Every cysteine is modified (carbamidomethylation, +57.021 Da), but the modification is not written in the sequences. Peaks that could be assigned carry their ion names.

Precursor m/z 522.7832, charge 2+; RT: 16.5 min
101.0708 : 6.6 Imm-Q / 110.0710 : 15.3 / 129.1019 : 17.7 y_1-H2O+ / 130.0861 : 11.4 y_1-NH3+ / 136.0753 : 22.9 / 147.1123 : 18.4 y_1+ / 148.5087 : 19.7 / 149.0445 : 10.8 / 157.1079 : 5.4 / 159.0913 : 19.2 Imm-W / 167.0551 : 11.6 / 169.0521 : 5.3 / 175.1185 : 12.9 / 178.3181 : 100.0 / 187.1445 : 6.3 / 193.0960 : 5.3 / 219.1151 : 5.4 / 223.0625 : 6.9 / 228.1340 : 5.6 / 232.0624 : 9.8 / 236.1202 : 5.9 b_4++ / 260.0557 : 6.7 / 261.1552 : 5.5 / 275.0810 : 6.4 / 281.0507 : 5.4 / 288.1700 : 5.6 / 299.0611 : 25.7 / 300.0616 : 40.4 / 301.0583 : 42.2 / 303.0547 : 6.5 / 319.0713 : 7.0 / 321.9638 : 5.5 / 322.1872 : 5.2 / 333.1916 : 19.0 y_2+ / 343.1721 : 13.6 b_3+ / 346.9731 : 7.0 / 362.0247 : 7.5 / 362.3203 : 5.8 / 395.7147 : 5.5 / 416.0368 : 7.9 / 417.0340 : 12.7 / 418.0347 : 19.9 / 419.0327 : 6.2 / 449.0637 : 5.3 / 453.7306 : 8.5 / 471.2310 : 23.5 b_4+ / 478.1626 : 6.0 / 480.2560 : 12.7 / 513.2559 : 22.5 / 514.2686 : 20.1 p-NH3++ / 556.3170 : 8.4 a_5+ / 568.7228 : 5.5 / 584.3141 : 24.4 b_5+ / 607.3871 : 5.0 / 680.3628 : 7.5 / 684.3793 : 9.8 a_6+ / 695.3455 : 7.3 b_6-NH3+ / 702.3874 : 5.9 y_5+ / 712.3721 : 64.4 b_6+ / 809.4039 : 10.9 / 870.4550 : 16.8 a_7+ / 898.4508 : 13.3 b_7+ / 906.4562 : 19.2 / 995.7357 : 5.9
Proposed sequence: RADQIQWK, 98%
PTMs: none; Elemental formula: C46H73N15O13; Precursor mass error: +0.6 ppm; Share of listed intensity explained: 34%; Bonds covered: 5 of 7; Order not shown by the fragments: R1-D3

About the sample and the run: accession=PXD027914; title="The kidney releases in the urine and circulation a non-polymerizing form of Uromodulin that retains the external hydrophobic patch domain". Digestion protease: trypsin. Fragmented using HCD.